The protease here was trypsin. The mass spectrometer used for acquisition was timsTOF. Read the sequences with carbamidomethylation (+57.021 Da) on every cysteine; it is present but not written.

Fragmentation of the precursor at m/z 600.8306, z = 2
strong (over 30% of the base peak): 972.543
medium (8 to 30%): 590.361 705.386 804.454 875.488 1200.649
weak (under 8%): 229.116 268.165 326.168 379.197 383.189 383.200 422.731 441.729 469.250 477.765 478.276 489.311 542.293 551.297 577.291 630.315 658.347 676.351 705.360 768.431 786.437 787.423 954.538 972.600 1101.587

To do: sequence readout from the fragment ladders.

The precursor is at m/z 600.8306, its charge is 2+, and its neutral mass is 1199.647 Da.

y ladder, read from the C-terminal end, beginning with water plus a proton (19.018):
y(n) 489.311: +470.293 = a gap (residues unknown)
y(n) 590.361: +101.050 = T
y(n) 705.386: +115.025 = D
y(n) 804.454: +99.068 = V
y(n) 875.488: +71.034 = A
y(n) 972.543: +97.055 = P
y(n) 1101.587: +129.044 = E
How far from the last y ion to MH+? 99.07 = V

Here is the b series, read from the N-terminus and starting from a proton (1.007):
b2 229.116: +228.109 = a mass that would fit D + L/I, or E + V, or M + P
b3 326.168: +97.052 = P

What the steps support is VEPAVDT[470.293 Da]; they leave the rest open.

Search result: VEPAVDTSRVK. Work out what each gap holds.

SRVK weighs 470.297, for the gap of 470.293.
Calculated mass 1199.651 Da; observed 1199.647 Da.

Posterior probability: 0.99
Identified fragments: 972.54 y_9, 804.45 y_7, 705.39 y_6, 875.49 y_8, 1200.65 p, 590.36 y_5, 542.29 y_10-H2O^2, 551.30 y_10^2, 229.12 b_2, 383.19 int PAVD, 268.17 int PAV, 787.42 y_7-NH3, 1101.59 y_10, 954.54 y_9-H2O, 477.77 y_9-H2O^2, 379.20 b_4-H2O, 489.31 y_4, 786.44 y_7-H2O, 326.17 b_3